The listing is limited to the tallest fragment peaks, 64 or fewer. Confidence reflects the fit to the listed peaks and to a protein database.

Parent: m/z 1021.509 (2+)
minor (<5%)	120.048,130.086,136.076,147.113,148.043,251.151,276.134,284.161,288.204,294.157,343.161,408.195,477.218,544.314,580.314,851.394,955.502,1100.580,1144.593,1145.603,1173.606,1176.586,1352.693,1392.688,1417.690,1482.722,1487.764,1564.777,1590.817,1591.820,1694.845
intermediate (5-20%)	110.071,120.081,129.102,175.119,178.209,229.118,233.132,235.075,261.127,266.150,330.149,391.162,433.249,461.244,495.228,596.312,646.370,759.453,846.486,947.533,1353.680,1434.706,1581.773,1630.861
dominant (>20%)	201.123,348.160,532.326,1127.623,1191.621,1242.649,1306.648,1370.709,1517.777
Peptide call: ISM[Oxidation]IFQDPM[Oxidation]TSLNPFLR
Estimated confidence: 99%
Calculated monoisotopic mass: 2041.0013 Da; Observed mass: 2041.003 Da
Peak assignments: 120.081 (imm. F), 175.119 (y1), 201.123 (b2), 233.132 (internal M[Oxidation]I-CO), 235.075 (internal SM[Oxidation]), 261.127 (internal M[Oxidation]I), 276.134 (internal FQ), 284.161 (b3-CH4SO), 288.204 (y2), 330.149 (b3-H2O), 348.160 (b3), 391.162 (internal FQD), 408.195 (internal M[Oxidation]IF), 433.249 (a4), 461.244 (b4), 495.228 (internal SM[Oxidation]IF), 532.326 (y4), 544.314 (b5-CH4SO), 596.312 (y10++), 646.370 (y5), 759.453 (y6), 846.486 (y7), 851.394 (b7), 947.533 (y8), 1127.623 (y10-CH4SO), 1173.606 (y10-H2O), 1191.621 (y10), 1242.649 (y11-CH4SO), 1306.648 (y11), 1370.709 (y12-CH4SO), 1417.690 (y12-NH3), 1434.706 (y12), 1517.777 (y13-CH4SO), 1581.773 (y13), 1630.861 (y14-CH4SO)

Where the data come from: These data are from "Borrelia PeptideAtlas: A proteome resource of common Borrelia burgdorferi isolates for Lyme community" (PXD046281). Sampled organism(s): Borreliella burgdorferi. Sample details: run type: fraction series; strain: B31-5A4; extract: total proteome, high pH reversed-phase fractionation; fraction: fraction 14.